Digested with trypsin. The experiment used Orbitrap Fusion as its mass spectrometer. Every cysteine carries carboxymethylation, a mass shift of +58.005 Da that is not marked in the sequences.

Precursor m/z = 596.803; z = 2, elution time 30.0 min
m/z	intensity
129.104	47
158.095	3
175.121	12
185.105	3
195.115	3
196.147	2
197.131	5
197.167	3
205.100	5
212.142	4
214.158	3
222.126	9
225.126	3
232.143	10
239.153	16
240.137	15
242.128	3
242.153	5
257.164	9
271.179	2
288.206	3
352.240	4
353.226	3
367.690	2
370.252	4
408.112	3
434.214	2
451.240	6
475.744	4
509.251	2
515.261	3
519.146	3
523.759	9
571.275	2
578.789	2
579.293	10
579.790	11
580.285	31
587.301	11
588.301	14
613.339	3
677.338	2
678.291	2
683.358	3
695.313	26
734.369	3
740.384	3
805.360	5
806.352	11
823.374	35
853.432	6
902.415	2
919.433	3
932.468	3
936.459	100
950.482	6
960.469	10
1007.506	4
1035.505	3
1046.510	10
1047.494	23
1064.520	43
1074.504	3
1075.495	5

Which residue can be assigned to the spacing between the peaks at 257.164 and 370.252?
A residue mass of 113.084, that of leucine or isoleucine (L/I), matches the observed gap of 113.088.

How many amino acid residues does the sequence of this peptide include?
9 residues.

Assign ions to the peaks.
175.12 → y1 +R
288.21 → y2 +L
451.24 → y3 +M(diox)
580.29 → y4 +E
695.31 → y5 +D
823.37 → y6 +Q
936.46 → y7 +L
1064.52 → y8 +Q
257.16 → b2 +KQ
370.25 → b3 +L
613.34 → b5 +QD
158.10 → y1-17
271.18 → y2-17
434.21 → y3-17
678.29 → y5-17
805.36 → y6-18
806.35 → y6-17
919.43 → y7-17
1046.51 → y8-18
1047.49 → y8-17
523.76 → y8-18(2+)
239.15 → b2-18
240.14 → b2-17
352.24 → b3-18
353.23 → b3-17
588.30 → prec-17(2+)
214.16 → int. QL-28
242.15 → int. QL
408.11 → int. DEM(diox)

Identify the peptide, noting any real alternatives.
KQLQDEM(diox)LR
How sure: 0.90

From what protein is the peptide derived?
Prelamin-A/C (LMNA, Q3ZD69), residues 181 to 189 (other genes whose proteins hold it: 3).

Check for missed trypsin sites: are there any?
The peptide has 1, after K1.

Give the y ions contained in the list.
y1, y2, y3, y4, y5, y6, y7 and y8.

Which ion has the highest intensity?
You are looking at y7 at m/z 936.459, which corresponds to the last 7 residues (LQDEMLR), charge 1+.